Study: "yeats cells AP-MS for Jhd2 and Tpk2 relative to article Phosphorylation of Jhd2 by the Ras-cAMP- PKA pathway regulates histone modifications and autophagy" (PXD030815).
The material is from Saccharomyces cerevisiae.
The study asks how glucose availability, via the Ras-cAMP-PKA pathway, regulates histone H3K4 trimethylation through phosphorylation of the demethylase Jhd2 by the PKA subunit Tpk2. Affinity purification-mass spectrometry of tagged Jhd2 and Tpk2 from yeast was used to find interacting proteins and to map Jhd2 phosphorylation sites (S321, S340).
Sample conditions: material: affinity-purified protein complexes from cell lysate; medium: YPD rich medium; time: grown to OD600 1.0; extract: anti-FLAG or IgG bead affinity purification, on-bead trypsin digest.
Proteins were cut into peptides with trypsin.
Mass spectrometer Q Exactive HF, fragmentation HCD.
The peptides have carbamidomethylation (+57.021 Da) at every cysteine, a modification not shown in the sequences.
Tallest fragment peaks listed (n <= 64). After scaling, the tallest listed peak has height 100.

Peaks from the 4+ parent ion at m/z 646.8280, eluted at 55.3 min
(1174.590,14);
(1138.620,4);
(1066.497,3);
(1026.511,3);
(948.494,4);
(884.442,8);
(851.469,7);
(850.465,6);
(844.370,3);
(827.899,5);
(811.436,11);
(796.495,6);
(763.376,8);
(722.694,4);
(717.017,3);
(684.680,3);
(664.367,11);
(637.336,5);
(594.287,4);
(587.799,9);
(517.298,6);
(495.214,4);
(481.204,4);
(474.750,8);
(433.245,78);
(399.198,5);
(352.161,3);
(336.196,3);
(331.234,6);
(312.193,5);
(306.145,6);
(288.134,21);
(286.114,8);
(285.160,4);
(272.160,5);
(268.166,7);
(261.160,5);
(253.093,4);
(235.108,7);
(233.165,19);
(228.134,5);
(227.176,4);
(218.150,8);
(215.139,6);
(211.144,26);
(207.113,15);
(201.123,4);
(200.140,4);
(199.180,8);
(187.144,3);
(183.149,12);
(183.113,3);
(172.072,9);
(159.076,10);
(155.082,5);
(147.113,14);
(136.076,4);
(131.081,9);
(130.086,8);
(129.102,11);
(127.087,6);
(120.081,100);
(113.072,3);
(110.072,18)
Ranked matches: {"ASFLNGNIIEHDVPEHFFGELAK": "99%"}
Elemental formula: C119H174N30O35; Calculated monoisotopic mass: 2583.2758 Da; Precursor mass error: +2.7 ppm; Cleavages seen: 16 of 22; Taxon: Saccharomyces cerevisiae; Termini: one end was not made by the enzyme
Interpreted peaks:
m/z 110.072: imm H
m/z 120.081: imm F
m/z 129.102: y1-H2O
m/z 130.086: y1-NH3
m/z 131.081: a2
m/z 147.113: y1
m/z 159.076: b2
m/z 172.072: int(NG)
m/z 199.180: int(II-CO)
m/z 200.140: y2-H2O
m/z 201.123: y2-NH3
m/z 207.113: int(SF-CO)
m/z 218.150: y2
m/z 227.176: int(II)
m/z 228.134: int(LN)
m/z 233.165: int(FL-CO)
m/z 235.108: int(SF)
m/z 253.093: int(HD)
m/z 261.160: int(FL)
m/z 286.114: int(NGN)
m/z 288.134: b3-H2O
m/z 306.145: b3
m/z 331.234: y3
m/z 352.161: int(HDV)
m/z 399.198: int(LNGN)
m/z 474.750: y8(2+)
m/z 481.204: int(EHDV)
m/z 517.298: y5
m/z 587.799: y10(2+)
m/z 637.336: y11(2+)
m/z 664.367: y6
m/z 684.680: y18(3+)
m/z 722.694: y19(3+)
m/z 763.376: y13(2+)
m/z 811.436: y7
m/z 827.899: y14(2+)
m/z 884.442: y15(2+)
m/z 948.494: y8
m/z 1026.511: y18(2+)
m/z 1174.590: y10